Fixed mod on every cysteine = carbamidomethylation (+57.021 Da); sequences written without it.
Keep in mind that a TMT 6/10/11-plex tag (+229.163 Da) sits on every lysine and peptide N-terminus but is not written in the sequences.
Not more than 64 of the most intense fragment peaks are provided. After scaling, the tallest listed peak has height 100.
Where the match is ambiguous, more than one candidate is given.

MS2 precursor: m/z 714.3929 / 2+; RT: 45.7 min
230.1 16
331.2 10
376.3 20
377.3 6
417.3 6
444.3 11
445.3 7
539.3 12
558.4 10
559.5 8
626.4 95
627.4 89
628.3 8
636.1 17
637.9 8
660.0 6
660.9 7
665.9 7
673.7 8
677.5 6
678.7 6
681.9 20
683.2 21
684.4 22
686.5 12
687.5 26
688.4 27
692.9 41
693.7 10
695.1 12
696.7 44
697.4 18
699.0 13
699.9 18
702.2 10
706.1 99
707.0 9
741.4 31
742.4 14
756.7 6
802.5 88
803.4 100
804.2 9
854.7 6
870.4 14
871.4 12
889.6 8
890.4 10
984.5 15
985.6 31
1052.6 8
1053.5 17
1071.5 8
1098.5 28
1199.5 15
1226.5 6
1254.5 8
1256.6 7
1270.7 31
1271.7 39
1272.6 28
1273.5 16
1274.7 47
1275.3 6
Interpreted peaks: 331.2 b1, 376.3 y1, 377.3 y1+i, 444.3 b2, 539.3 y2, 558.4 b3, 626.4 y3, 687.5 b4, 741.4 y4, 742.4 y4+i, 802.5 b5, 870.4 y5, 889.6 b6, 984.5 y6, 1052.6 b7
Top hit: TLNEDSYK, probability 99%
Theoretical neutral mass: 1426.7710 Da | Intensity explained: 27% | Bond coverage: 7 of 7 | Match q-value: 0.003 | Peptide ends: one end was not made by the enzyme

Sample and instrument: Species sampled: Homo sapiens. Enzyme used for proteolysis: trypsin. Instrument: Orbitrap Fusion Lumos (fragmentation by CID). Expect fragment mass errors of up to 0.5 m/z.